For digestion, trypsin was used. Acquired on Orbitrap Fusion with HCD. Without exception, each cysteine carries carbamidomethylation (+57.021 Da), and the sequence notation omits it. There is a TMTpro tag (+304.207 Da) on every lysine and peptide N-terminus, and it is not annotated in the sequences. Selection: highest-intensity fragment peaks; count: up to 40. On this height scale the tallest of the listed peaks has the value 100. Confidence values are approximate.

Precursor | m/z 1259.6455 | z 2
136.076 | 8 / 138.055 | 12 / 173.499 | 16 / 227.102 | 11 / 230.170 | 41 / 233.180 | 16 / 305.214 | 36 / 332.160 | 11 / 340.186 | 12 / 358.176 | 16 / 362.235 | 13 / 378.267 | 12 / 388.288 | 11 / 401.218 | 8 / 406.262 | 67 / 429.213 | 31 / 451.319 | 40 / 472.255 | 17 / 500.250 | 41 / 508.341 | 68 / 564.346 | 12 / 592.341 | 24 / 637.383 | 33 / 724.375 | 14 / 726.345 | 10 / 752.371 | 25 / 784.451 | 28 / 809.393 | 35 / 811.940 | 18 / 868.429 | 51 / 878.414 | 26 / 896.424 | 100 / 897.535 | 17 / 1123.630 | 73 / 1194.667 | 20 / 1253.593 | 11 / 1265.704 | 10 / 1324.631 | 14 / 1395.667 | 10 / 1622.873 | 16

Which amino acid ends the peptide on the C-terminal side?
That is lysine (K).

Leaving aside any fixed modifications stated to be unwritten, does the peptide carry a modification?
No reportable modification.

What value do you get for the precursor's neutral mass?
Taking the proton mass 1.00728 off the m/z and then multiplying by 2 gives 2517.276 Da.

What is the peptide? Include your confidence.
1. TWCGSPPYAAPELFEGK (prob. 0.99)

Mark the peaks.
136.076: immonium Y, 227.102: int. PE, 305.214: intact tag, 332.160: int. PYA, 340.186: int. PEL, 358.176: int. PPY, 378.267: a1, 406.262: b1, 429.213: int. PPYA, 451.319: y1, 500.250: int. PPYAA, 508.341: y2, 564.346: a2, 592.341: b2, 637.383: y3, 724.375: a3, 752.371: b3, 784.451: y4, 809.393: b4, 811.940: y12 2+, 868.429: a5, 878.414: b5-H2O, 896.424: b5, 897.535: y5, 1123.630: y7, 1194.667: y8, 1253.593: b8, 1265.704: y9, 1324.631: b9, 1395.667: b10, 1622.873: y12